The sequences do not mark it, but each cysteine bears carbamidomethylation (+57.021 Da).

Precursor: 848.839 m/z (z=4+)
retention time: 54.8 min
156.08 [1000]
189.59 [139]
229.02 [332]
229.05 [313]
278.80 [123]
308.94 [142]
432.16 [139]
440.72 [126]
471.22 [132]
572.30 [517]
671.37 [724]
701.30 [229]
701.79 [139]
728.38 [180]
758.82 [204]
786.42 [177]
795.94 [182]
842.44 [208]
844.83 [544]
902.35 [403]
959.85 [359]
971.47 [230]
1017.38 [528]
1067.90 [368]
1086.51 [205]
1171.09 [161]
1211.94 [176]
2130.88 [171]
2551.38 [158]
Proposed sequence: KSDAGLVGGGEDGDTDDDGDDDDDDRGSDGLSIH, probable, 90%
Modified residues: none; Chemical formula: C130H198N40O67; Share of listed intensity explained: 69%; Observed mass: 3391.327 Da; Order not fixed by the main ion series: K1-L6, G13-D14, G19-D20, D22-I33
Matched peaks:
156.08  y1
701.30  y13++
758.82  y14++
844.83  y16++
902.35  y17++
959.85  y18++
1017.38  y19++
1067.90  y20++
572.30  b6
671.37  b7
728.38  b8
842.44  b10
971.47  b11
1086.51  b12

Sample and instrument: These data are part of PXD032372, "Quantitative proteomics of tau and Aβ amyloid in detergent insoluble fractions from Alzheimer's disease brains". The sample was obtained from Homo sapiens. Experimental condition: material: frontal cortex; clinical group: Alzheimer's disease. The digesting enzyme was Lys-N. The measurements used Orbitrap Eclipse as the mass spectrometer and HCD for fragmentation.